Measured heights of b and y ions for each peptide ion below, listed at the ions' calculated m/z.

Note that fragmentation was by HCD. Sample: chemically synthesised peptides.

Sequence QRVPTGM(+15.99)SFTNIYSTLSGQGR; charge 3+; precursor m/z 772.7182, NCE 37
175.1190 | 140 "y1+"
232.1404 | 80 "y2+"
285.1670 | 190 "b2+"
360.1990 | 30 "y3+"
384.2354 | 230 "b3+"
393.7000 | 80 "b7++"
417.2205 | 280 "y4+"
437.2160 | 60 "b8++"
481.2881 | 20 "b4+"
504.2525 | 600 "y5+"
510.7502 | 40 "b9++"
561.2740 | 70 "b10++"
582.3358 | 100 "b5+"
617.3365 | 330 "y6+"
639.3573 | 140 "b6+"
674.8375 | 80 "b12++"
718.3842 | 360 "y7+"
786.3927 | 180 "b7+"
805.4163 | 920 "y8+"
873.4247 | 170 "b8+"
950.4671 | 100 "b17++"
968.4796 | 1000 "y9+"
1020.4931 | 90 "b9+"
1081.5636 | 130 "y10+"
1094.5444 | 20 "y20++"
1121.5408 | 70 "b10+"
1195.6066 | 110 "y11+"
1235.5837 | 120 "b11+"
1296.6543 | 100 "y12+"
1348.6678 | 20 "b12+"

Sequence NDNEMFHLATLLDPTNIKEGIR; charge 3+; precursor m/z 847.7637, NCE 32
175.1190 | 160 "y1+"
230.0771 | 170 "b2+"
344.1201 | 100 "b3+"
345.2245 | 170 "y3+"
465.7720 | 190 "y8++"
473.1627 | 150 "b4+"
474.2671 | 220 "y4+"
514.2984 | 860 "y9++"
571.8118 | 100 "y10++"
602.3621 | 380 "y5+"
628.3539 | 80 "y11++"
715.4461 | 180 "y6+"
829.4890 | 280 "y7+"
888.3305 | 130 "b7+"
930.5367 | 190 "y8+"
1001.4146 | 120 "b8+"
1027.5895 | 1000 "y9+"
1072.4517 | 170 "b9+"
1142.6165 | 380 "y10+"
1173.4994 | 90 "b10+"
1255.7004 | 140 "y11+"
1514.6945 | 220 "b13+"
1540.8694 | 70 "y14+"

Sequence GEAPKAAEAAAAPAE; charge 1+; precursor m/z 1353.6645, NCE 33
187.0713 | 120 "b2+"
258.1085 | 240 "b3+"
316.1503 | 240 "y3+"
355.1612 | 100 "b4+"
387.1874 | 80 "y4+"
483.2562 | 140 "b5+"
554.2933 | 640 "b6+"
625.3304 | 550 "b7+"
754.3730 | 370 "b8+"
825.4101 | 380 "b9+"
896.4472 | 570 "b10+"
967.4843 | 730 "b11+"
1038.5215 | 1000 "b12+"
1096.5634 | 50 "y12+"
1135.5742 | 20 "b13+"
1167.6005 | 30 "y13+"
1206.6113 | 30 "b14+"

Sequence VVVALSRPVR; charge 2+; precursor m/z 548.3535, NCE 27
175.1190 | 1000 "y1+"
199.1441 | 740 "b2+"
298.2125 | 330 "b3+"
364.2323 | 70 "y6++"
369.2496 | 220 "b4+"
371.2401 | 440 "y3+"
399.7509 | 80 "y7++"
449.2851 | 520 "y8++"
498.8193 | 250 "y9++"
527.3412 | 380 "y4+"
614.3733 | 90 "y5+"
725.4669 | 370 "b7+"
798.4944 | 240 "y7+"
897.5629 | 230 "y8+"
921.5880 | 800 "b9+"

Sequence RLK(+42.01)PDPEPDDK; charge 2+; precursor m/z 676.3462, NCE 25
147.1128 | 60 "y1+"
262.1397 | 170 "y2+"
440.2980 | 40 "b3+"
474.2195 | 330 "y4+"
652.3777 | 1000 "b5+"
700.3148 | 820 "y6+"
878.4730 | 280 "b7+"
912.3945 | 20 "y8+"
1090.5527 | 140 "b9+"
1205.5797 | 70 "b10+"